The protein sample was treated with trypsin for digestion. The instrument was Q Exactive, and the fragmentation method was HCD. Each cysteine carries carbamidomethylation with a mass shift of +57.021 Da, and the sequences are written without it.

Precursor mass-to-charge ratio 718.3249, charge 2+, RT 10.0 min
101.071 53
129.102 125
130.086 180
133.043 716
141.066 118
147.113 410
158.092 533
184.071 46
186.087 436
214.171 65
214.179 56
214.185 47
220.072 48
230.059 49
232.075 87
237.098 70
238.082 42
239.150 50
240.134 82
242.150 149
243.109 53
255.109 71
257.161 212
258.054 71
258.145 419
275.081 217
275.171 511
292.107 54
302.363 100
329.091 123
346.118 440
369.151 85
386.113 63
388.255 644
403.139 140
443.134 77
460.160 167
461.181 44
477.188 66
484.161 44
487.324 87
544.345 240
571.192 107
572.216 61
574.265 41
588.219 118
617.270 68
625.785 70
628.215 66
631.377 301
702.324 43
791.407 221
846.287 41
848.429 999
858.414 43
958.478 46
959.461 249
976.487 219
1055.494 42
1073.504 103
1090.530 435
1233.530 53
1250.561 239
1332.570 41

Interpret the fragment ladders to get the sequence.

Taking the precursor at m/z 718.3249 with its charge of 2+, we get a neutral mass of 1434.635 Da.

y series, reading in from the C-terminus, initial value water plus a proton (19.018):
y1 147.113: +128.095 = K
y2 275.171: +128.058 = Q
y3 388.255: +113.084 = L/I
y4 487.324: +99.069 = V
y5 544.345: +57.021 = G
y6 631.377: +87.032 = S
y7 791.407: +160.030 = C(+57.02)
y8 848.429: +57.022 = G
y9 976.487: +128.058 = Q
y10 1090.530: +114.043 = N
y11 1250.561: +160.031 = C(+57.02)
Step from the last y ion to MH+: 185.08 = a gap that could be A + N, or G + Q

Start at 1.007 (a proton) and follow the b series from the N-terminus:
b2 186.087: +185.080 = a gap that could be A + N, or G + Q
b3 346.118: +160.031 = C(+57.02)
b4 460.160: +114.042 = N
b5 588.219: +128.059 = Q

The steps fix [185.080 Da]CNQGCSGVLQK, where a mass stands for residues that they leave open. I and L are not distinguished.

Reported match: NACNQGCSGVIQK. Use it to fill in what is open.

Gap 185.080 -> NA (185.080)
The whole peptide comes to 1434.634 Da, against 1434.635 measured.

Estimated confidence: 99%
Identified fragments:
* 848.429 = y8
* 133.043 = Imm-C(cam)
* 388.255 = y3
* 158.092 = a2
* 275.171 = y2
* 346.118 = b3
* 186.087 = b2
* 1090.530 = y10
* 258.145 = y2-17
* 147.113 = y1
* 631.377 = y6
* 959.461 = y9-17
* 544.345 = y5
* 1250.561 = y11
* 791.407 = y7
* 976.487 = y9
* 275.081 = CN internal
* 257.161 = y2-18
* 130.086 = y1-17
* 460.160 = b4
* 242.150 = IQ internal
* 403.139 = CNQ internal
* 129.102 = y1-18
* 329.091 = b3-17
* 588.219 = b5
* 571.192 = b5-17
* 1073.504 = y10-17
* 487.324 = y4
* 232.075 = AC internal
* 443.134 = b4-17
* 625.785 = y11^2
* 617.270 = y11-17^2
* 628.215 = b6-17
* 101.071 = Imm-Q
* 243.109 = NQ internal
* 1233.530 = y11-17
* 958.478 = y9-18